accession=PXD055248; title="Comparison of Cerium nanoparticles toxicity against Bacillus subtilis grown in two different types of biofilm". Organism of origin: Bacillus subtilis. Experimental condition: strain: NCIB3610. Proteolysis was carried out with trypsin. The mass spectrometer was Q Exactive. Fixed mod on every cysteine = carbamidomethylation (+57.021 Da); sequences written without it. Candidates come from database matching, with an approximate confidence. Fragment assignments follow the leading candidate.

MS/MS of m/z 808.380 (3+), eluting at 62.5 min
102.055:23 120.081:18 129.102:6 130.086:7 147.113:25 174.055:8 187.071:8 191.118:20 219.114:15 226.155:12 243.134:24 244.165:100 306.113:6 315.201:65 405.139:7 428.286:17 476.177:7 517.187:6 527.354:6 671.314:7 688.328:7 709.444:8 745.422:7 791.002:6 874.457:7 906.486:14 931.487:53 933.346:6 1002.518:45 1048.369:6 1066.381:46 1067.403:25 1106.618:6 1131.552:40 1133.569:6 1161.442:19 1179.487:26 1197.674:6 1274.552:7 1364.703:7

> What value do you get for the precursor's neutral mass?
Neutral mass: 2422.118 Da; formula: (m/z − 1.00728) × 3.

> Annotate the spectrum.
y1 +K = 147.113, y2 +P = 244.165, y3 +A = 315.201, y4 +L = 428.286, y5 +V = 527.354, y6 +W(+31.99) = 745.422, y7 +E = 874.457, y8 +G = 931.487, y9 +A = 1002.518, y10 +E = 1131.552, b2 +AF = 219.114, b11 = 1066.381, b12 +I = 1179.487, y1-H2O = 129.102, y1-NH3 = 130.086, y2-H2O = 226.155, b10-H2O = 933.346, b11-H2O = 1048.369, b13-H2O = 1274.552, a2 = 191.118, int. DA = 187.071, int. LE = 243.134, int. GEW(+31.99) = 405.139, int. AGEW(+31.99) = 476.177, immonium E = 102.055, immonium F = 120.081

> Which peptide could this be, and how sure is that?
AFSEDGGTDADILEAGEW(+31.99)VLAPK
Conf.: very likely